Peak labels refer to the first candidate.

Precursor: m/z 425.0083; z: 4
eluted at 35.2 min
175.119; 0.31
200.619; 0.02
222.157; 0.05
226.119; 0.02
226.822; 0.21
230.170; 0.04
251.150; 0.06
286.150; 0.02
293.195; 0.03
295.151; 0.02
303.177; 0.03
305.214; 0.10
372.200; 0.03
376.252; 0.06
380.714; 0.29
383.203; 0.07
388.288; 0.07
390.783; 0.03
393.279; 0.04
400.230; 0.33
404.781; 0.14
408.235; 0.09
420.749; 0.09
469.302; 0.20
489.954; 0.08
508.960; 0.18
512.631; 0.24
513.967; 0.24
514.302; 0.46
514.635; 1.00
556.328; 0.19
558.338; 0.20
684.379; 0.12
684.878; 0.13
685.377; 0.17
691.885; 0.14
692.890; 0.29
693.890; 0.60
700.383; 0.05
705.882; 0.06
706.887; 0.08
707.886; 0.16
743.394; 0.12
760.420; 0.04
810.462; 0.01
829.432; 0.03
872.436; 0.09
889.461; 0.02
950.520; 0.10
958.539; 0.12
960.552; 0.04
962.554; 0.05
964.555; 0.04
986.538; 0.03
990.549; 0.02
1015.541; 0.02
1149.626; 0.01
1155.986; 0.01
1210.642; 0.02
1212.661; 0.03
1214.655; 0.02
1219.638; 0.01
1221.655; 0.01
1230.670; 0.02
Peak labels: 175.12: y1 +R, 303.18: y2 +Q, 400.23: y3 +P, 200.62: y3++, 556.33: y4 +R, 760.42: y6 +FG, 380.71: y6++, 889.46: y7 +E, 376.25: b1 +(+304.21)-A, 404.78: b2++ +K(+304.21), 469.30: b3++ +E, 286.15: y2-NH3, 383.20: y3-NH3, 743.39: y6-NH3, 372.20: y6-NH3++, 872.44: y7-NH3, 420.75: parent-NH3++++, 305.21: whole tag
First choice: (+304.21)-AK(+304.21)EFGRPQR
Confidence: very high
Precursor mass error: +0.7 ppm; Matched intensity: 28%; Precursor neutral mass: 1696.004 Da; Order not fixed by the main ion series: F4-G5

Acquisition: Digestion protease: trypsin. Instrument for these spectra: Orbitrap Fusion Lumos.